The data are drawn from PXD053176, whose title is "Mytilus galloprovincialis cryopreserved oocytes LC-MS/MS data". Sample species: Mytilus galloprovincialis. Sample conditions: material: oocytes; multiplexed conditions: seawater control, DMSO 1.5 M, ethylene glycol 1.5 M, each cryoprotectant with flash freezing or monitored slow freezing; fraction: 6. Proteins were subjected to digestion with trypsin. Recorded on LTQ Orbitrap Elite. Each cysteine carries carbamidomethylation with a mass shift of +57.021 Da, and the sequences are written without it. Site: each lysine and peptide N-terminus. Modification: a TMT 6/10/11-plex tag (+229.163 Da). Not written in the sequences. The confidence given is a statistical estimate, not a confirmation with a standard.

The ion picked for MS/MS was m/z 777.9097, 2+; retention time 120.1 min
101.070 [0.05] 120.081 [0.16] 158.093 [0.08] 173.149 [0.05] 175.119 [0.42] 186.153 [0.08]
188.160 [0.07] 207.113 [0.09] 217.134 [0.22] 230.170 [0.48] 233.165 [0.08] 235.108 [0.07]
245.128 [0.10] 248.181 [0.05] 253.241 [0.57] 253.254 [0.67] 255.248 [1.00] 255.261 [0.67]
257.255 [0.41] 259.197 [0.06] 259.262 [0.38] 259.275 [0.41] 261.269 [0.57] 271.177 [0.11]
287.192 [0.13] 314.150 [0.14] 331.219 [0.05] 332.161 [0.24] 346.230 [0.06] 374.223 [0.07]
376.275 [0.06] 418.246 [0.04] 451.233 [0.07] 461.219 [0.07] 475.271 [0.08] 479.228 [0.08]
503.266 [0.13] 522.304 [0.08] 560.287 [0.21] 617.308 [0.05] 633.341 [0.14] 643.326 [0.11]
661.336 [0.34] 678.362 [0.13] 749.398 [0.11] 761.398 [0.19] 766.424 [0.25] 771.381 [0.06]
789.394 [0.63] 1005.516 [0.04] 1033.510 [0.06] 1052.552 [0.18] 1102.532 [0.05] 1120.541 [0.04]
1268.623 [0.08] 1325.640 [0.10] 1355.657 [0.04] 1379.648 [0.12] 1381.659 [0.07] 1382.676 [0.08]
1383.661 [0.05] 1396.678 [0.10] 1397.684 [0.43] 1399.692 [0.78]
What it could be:
1. GSEGTQPFSFIR (99%)
PTMs: only the fixed ones | Formula: C67[13C]4H108N17[15N]O21 | Theoretical neutral mass: 1553.8041 Da | Precursor mass error: +0.5 ppm | Intensity explained: 39% | Bonds covered: 9 of 11 | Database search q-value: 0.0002 | Protein: Vitelline envelope sperm lysin receptor C-terminal domain-containing protein (MGAL_10B029026, A0A8B6DIU2) | Residues: 223-234 | Neutral mass: 1553.805 Da | Order not shown by the fragments: P7-F8, F10-I11
Explained peaks:
- immonium Q, 101.07
- immonium F, 120.08
- y1-17, 158.09
- y1, 175.12
- intact tag, 230.17
- a1, 259.20
- y2-17, 271.18
- b1, 287.19
- int(PFS-18), 314.15
- int(PFS), 332.16
- a2, 346.23
- b2, 374.22
- y3-17, 418.25
- a3, 475.27
- int(PFSF), 479.23
- b3, 503.27
- y4, 522.30
- b4, 560.29
- a5, 633.34
- b5-18, 643.33
- b5, 661.34
- y6-17, 749.40
- a6, 761.40
- y6, 766.42
- b6-18, 771.38
- b6, 789.39
- a8, 1005.52
- b8, 1033.51
- y9, 1052.55
- b9-18, 1102.53
- b9, 1120.54
- y11, 1268.62